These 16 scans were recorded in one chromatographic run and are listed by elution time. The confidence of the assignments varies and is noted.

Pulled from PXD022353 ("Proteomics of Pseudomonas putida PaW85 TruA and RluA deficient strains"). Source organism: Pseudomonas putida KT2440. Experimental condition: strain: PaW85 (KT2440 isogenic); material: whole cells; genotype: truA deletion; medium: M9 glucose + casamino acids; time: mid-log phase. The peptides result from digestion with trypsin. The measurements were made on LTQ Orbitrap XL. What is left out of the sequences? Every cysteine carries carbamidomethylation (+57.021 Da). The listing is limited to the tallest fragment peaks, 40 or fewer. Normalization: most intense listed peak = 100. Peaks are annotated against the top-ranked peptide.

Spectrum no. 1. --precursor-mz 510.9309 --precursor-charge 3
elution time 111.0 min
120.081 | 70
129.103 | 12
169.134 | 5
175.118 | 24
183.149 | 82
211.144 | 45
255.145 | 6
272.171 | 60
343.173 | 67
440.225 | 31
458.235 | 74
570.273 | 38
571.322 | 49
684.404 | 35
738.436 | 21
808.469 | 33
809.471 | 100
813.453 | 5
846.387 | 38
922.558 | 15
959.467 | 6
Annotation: 175.118 is y1 +R, 272.171 is y2 +P, 458.235 is y4 +GE, 571.322 is y5 +I, 684.404 is y6 +L, 570.273 is b5, 846.387 is b7 +FE, 959.467 is b8 +L, 255.145 is y2-17, 440.225 is y4-18, 120.081 is imm F
Call: NRGNQFELIGEPR at M+1
Assignment confidence: 99%

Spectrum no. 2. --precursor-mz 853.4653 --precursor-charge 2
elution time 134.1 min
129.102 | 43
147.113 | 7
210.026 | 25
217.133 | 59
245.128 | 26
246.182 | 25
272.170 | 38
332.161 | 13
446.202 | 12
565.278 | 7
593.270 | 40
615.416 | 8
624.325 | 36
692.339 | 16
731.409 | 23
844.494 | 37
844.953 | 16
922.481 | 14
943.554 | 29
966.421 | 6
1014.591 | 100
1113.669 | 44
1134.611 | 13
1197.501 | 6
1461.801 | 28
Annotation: 147.113 is y1 +K, 246.182 is y2 +V, 615.416 is y6, 844.494 is y8 +ND, 943.554 is y9 +V, 1014.591 is y10 +A, 1113.669 is y11 +V, 1461.801 is y14 +SNF, 731.409 is y14^2+, 245.128 is b2 +PF, 332.161 is b3 +S, 446.202 is b4 +N, 593.270 is b5 +F, 692.339 is b6 +V, 129.102 is y1-18, 217.133 is a2, 565.278 is a5, 844.953 is prec-17^2+
Call: PFSNFVAVNDKGAIVK
Assignment confidence: 99%

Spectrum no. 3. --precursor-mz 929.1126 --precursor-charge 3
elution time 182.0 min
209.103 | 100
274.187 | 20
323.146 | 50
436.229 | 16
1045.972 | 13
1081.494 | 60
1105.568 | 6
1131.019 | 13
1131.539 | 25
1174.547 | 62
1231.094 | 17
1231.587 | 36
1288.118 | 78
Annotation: 274.187 is y2 +VR, 1045.972 is y17^2+, 1081.494 is y18^2+ +A, 1131.019 is y19^2+ +V, 1174.547 is y20^2+ +S, 1231.094 is y21^2+ +L, 1288.118 is y22^2+ +N, 209.103 is b2 +AH, 323.146 is b3 +N, 436.229 is b4 +L, 1231.587 is y21^2+ M+1
Call: AHNLSVAQLMMANECAWRPEAEVR at M+2
Assignment confidence: 90%

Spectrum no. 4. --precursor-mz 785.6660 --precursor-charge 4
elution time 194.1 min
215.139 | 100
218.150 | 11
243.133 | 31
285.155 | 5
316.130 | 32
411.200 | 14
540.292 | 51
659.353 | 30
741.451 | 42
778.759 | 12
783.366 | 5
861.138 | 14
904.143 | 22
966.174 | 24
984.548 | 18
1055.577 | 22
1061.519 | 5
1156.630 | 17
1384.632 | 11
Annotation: 218.150 is y2 +AK, 741.451 is y7, 984.548 is y9 +GW, 1055.577 is y10 +A, 1156.630 is y11 +T, 243.133 is b2 +EI, 411.200 is b3-18, 215.139 is a2, 316.130 is int. WE
Call: EIWEIDPAKHEQGLVVHTAGWPLDVVAK at M+2
Assignment confidence: 60%
Other possibilities: anything else (confidence 40%)

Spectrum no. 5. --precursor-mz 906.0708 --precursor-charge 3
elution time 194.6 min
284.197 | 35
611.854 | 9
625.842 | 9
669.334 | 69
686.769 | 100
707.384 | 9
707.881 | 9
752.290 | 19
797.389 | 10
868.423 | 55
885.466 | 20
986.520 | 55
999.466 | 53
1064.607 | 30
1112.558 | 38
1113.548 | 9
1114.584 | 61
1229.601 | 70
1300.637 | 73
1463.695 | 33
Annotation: 669.334 is y5, 797.389 is y6 +Q, 868.423 is y7 +A, 999.466 is y8 +M, 1112.558 is y9 +L, 686.769 is b12^2+, 752.290 is b13^2+ +M
Call: FHPHGDSACYEAMVLMAQPFSYR at M+2
Assignment confidence: 90%

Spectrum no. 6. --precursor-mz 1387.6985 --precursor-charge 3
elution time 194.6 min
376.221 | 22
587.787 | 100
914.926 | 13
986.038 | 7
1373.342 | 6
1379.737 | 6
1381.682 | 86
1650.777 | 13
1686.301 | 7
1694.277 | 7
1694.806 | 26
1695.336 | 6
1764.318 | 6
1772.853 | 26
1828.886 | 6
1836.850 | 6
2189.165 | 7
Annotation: 587.787 is y9^2+, 1828.886 is y16, 914.926 is y16^2+, 1381.682 is y24^2+, 1650.777 is y29^2+, 376.221 is b3 +YLV
Call: YLVLQGVSPAQLELVSYGEERPVATGNDEQSWAQNRR at M+1
Assignment confidence: 30%
Other possibilities: YLVLQGVSPAQ(deam)LELVSYGEERPVATGNDEQSWAQNRR (confidence 15%); YLVLQGVSPAQLELVSYGEERPVATGN(deam)DEQSWAQNRR (confidence 10%); anything else (confidence 45%)

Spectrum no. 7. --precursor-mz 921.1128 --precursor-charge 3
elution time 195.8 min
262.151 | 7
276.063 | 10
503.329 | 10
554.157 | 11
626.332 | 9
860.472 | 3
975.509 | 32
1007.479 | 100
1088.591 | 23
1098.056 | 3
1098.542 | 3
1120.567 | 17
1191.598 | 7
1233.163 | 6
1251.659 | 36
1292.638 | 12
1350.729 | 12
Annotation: 262.151 is y2 +SR, 503.329 is y4 +KI, 860.472 is y7 +EID, 975.509 is y8 +D, 1088.591 is y9 +I, 1251.659 is y10 +Y, 626.332 is y10^2+, 1350.729 is y11 +V, 276.063 is b2 +CD, 554.157 is b4 +YD
Call: CDYDVEKAQMGIVYIDEIDKISR at M+1
Assignment confidence: 90%

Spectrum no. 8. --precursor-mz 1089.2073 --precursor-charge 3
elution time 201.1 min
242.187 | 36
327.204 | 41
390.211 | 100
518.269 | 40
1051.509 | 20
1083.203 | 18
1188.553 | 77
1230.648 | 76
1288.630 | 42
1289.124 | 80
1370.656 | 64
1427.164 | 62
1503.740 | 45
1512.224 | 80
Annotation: 390.211 is y3 +WGK, 518.269 is y4 +Q, 1230.648 is y11, 1503.740 is y13 +CI, 1188.553 is y22^2+, 1288.630 is y24^2+ +SI, 1427.164 is y26^2+ +NY, 1512.224 is y28^2+ +GI, 242.187 is b2 +IK, 1083.203 is prec-17^3+, 1289.124 is y24^2+ M+1
Call: IKGINYSISSACATSAHCIGTALEQIQWGK at M+1
Assignment confidence: 45%
Other possibilities: IKGLNYSISSACATSAHCIGTALEQIQWGK at M+1 (confidence 45%)

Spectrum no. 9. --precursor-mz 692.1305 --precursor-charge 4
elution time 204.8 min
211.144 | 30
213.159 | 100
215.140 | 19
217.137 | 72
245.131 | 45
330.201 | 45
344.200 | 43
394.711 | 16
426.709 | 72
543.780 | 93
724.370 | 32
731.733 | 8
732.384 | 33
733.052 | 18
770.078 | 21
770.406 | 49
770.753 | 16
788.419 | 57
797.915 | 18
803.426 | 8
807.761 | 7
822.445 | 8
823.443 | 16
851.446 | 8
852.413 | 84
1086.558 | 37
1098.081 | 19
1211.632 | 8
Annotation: 852.413 is y7, 426.709 is y7^2+, 1098.081 is y19^2+, 732.384 is y19^3+, 770.078 is y20^3+ +L, 807.761 is y21^3+ +L, 851.446 is y22^3+ +M, 213.159 is b2 +LV, 344.200 is b3 +M, 788.419 is y7-64, 394.711 is y7-64^2+, 770.406 is y20^3+ M+1
Call: LVMLLTNSPSIRDVILFPHM(ox)RPQA at M+1
Assignment confidence: 60%
Other possibilities: anything else (confidence 40%)

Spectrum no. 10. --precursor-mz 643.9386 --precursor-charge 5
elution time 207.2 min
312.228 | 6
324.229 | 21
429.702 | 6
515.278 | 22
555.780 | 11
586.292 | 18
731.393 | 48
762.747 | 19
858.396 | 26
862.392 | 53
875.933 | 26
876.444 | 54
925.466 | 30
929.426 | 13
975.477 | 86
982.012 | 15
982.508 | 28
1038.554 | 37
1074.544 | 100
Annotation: 731.393 is y7, 875.933 is y15^2+, 925.466 is y16^2+ +V, 982.012 is y17^2+ +L, 1038.554 is y18^2+ +L, 762.747 is y20^3+ +PI, 515.278 is b5, 858.396 is b8 +NND, 429.702 is b8^2+, 929.426 is b9 +A, 324.229 is int. PIL, 982.508 is y17^2+ M+1
Call: KGETVNNDAPILLVYEEAHKYVPTSDLAK at M+1
Assignment confidence: 90%

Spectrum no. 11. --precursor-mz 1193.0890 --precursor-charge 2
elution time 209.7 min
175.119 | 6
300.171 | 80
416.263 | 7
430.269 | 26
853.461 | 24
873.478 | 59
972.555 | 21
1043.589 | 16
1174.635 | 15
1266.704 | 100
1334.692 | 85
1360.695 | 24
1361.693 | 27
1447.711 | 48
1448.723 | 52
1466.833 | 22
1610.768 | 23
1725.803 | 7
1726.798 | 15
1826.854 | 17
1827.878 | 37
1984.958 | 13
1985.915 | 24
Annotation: 175.119 is y1 +R, 416.263 is y3 +LQ, 873.478 is y7, 972.555 is y8 +V, 1043.589 is y9 +A, 1174.635 is y10 +M, 1360.695 is y12 +GE, 1447.711 is y13 +S, 1610.768 is y14 +Y, 1725.803 is y15 +D, 1826.854 is y16 +T, 1984.958 is y18 +SA, 300.171 is b2 +LW, 1361.693 is y12 M+1, 1448.723 is y13 M+1, 1726.798 is y15 M+1
Call: LWVSATDYSGEMAVSEQILQR at M+2
Assignment confidence: 90%
Other possibilities: LWVASTDYSGEMAVSEQILQR at M+2 (confidence 5%)

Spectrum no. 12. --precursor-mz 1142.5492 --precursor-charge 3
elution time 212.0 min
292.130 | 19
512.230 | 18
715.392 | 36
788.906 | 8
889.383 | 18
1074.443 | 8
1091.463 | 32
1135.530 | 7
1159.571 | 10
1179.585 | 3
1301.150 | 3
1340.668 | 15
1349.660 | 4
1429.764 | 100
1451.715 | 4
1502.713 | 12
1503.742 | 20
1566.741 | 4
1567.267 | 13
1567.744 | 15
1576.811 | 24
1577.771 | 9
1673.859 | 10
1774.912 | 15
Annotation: 1135.530 is y9, 1349.660 is y25^2+, 1451.715 is y27^2+ +GF, 1566.741 is y29^2+ +TE, 292.130 is b2 +YQ, 1340.668 is y25-18^2+, 1502.713 is b28-18^2+
Call: YQTEGFVLEGGSIHVDGEGTVITTEECLLNR at M+2
Assignment confidence: 60%
Other possibilities: anything else (confidence 40%)

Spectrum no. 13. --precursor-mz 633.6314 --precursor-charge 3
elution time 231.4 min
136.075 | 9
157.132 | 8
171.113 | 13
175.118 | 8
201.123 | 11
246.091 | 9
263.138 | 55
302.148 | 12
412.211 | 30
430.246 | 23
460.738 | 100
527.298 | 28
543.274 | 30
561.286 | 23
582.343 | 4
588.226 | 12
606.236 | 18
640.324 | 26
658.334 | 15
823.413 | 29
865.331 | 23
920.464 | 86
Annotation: 263.138 is y2 +PF, 823.413 is y7, 412.211 is y7^2+, 920.464 is y8 +P, 460.738 is y8^2+, 246.091 is b3 +MGG, 606.236 is b7, 865.331 is b9 +MQ, 588.226 is b7-18, 302.148 is int. PGF, 430.246 is int. PGFK, 527.298 is int. PPGFK, 561.286 is int. PGFKM, 658.334 is int. PPGFKM
Call: MGGMTAGMQLPPGFKMPF at M+1
Assignment confidence: 90%

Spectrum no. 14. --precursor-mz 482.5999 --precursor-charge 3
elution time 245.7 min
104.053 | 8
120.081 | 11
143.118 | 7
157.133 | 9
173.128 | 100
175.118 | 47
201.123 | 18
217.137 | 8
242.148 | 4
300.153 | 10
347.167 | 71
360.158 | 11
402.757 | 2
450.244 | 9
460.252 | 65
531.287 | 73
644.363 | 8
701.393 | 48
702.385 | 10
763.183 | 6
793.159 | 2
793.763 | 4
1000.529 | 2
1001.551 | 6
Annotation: 175.118 is y1 +R, 347.167 is y3 +GD, 460.252 is y4 +L, 531.287 is y5 +A, 644.363 is y6 +L, 701.393 is y7 +G, 1000.529 is y10 +DAL, 201.123 is b2 +SI, 173.128 is a2, 242.148 is int. ALG, 300.153 is int. LDA, 360.158 is int. MLD, 104.053 is imm M
Call: SIMLDALGLALGDR at M+1
Assignment confidence: 99%

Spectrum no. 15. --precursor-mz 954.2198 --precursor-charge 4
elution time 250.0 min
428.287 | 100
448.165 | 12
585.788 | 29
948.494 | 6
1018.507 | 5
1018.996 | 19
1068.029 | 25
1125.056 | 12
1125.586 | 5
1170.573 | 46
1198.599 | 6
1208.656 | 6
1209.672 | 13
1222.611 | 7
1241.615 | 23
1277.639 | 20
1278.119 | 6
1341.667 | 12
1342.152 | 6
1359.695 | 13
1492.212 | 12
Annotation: 1170.573 is y10, 585.788 is y10^2+, 1018.507 is y18^2+, 1068.029 is y19^2+ +V, 1241.615 is y22^2+ +SFI, 1341.667 is y24^2+ +EA, 1492.212 is y27^2+ +DGE
Call: VVIEEFLDGEEASFIVMVDGHNVLPMATSQDHKR at M+1
Assignment confidence: 55%
Other possibilities: anything else (confidence 45%)

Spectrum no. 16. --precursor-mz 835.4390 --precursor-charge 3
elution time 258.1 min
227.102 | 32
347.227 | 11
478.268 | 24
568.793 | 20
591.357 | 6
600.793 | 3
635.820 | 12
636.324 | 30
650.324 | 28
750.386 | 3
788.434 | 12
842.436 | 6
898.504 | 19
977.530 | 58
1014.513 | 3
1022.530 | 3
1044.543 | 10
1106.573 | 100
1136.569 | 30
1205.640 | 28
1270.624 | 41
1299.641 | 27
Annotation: 347.227 is y3 +SLK, 478.268 is y4 +M, 591.357 is y5 +L, 977.530 is y9, 1106.573 is y10 +E, 1205.640 is y11 +V, 788.434 is b7, 1022.530 is b9 +SF, 1136.569 is b10 +N, 568.793 is b10^2+, 1299.641 is b11 +Y, 650.324 is b11^2+
Call: VPHNLNLSFNYVEGESLLMSLK
Assignment confidence: 45%
Other possibilities: VPHNLNLSFNYVEGESLLM(ox)ALK (confidence 45%)